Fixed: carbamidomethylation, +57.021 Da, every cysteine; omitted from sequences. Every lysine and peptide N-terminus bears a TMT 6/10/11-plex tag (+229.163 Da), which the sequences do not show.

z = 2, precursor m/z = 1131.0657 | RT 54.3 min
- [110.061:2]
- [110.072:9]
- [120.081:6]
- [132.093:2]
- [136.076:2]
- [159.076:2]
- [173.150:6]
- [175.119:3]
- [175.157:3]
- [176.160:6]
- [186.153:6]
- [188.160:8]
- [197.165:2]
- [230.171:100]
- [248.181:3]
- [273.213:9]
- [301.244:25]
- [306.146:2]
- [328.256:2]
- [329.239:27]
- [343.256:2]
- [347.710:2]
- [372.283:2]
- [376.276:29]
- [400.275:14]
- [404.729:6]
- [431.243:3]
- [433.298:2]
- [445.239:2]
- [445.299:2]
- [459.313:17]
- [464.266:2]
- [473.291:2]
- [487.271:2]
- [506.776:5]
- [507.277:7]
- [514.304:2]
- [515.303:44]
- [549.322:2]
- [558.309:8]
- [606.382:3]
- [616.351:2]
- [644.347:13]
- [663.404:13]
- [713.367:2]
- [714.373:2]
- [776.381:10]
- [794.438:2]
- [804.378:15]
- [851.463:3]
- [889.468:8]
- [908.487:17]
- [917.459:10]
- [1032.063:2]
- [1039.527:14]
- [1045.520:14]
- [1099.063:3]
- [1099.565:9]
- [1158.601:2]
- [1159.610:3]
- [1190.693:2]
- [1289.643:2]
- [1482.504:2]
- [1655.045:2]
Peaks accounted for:
y1 +K 376.276
b1 +V 329.239
b2 +A 400.275
b3 +D 515.303
b4 +E 644.347
b5 +C 804.378
b6 +I 917.459
b7 +Q 1045.520
b8 +I 1158.601
b9 +M 1289.643
y6-CH4SO 851.463
y7-CH4SO 908.487
y8-CH4SO 1039.527
a1 301.244
a2 372.283
a4 616.351
a5 776.381
a6 889.468
p-CH4SO++ 1099.063
imm F 120.081
cleaved tag 230.171
b8 isotope 1159.610
Putative peptide: VADECIQIMGGM(+15.99)GFMK 50% or VADECIQIMGGMGFM(+15.99)K 40% or VADECIQIM(+15.99)GGMGFMK 5%
The peaks do not settle the modification site.
Protein match: Very long-chain specific acyl-CoA dehydrogenase, mitochondrial (Acadvl, P50544); Location: 430-445; Precursor neutral mass: 2260.117 Da

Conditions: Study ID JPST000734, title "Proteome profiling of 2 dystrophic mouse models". Derived from Mus musculus. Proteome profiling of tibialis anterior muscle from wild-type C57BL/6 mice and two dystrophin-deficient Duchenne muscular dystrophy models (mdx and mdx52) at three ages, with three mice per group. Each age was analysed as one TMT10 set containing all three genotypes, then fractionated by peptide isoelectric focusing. Sample conditions: strain: C57BL/6 background; material: tibialis anterior muscle; health: mixed: healthy and Duchenne muscular dystrophy models; time: 80 weeks of age; multiplexed genotypes: wild type, mdx, mdx52 (3 mice each); fraction: IEF fraction 39. Proteins were subjected to digestion with trypsin. The instrument was Q Exactive, and the fragmentation method was HCD.